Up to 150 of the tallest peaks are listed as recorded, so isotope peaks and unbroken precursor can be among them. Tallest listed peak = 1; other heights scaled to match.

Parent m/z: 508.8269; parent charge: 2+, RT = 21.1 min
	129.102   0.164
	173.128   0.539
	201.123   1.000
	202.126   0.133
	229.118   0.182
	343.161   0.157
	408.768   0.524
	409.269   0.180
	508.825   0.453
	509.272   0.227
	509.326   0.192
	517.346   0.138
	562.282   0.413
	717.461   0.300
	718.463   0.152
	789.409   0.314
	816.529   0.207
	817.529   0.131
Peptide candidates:
1) SIVSIKLTR (0.90)
Modifications: none
Molecular formula: C45H85N13O13
Precursor mass error: +0.3 ppm
Intensity explained: 73%
Backbone bonds with an ion: 3 of 8
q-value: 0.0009
Organism: Escherichia coli
Precursor neutral mass: 1015.639 Da
Stretches of unproven order: S1-I2, S4-I5, K6-R9
Assignments:
201.123: b2
173.128: a2
408.768: y7 2+
508.825: precursor 2+
717.461: y6
816.529: y7
509.326: precursor 2+ isotope
409.269: y7 2+ isotope
718.463: y6 isotope
517.346: y4
202.126: b2 isotope
817.529: y7 isotope

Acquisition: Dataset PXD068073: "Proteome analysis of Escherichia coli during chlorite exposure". The sample is from Escherichia coli. Enzymatic digestion was performed using trypsin. Instrument used: Orbitrap Astral.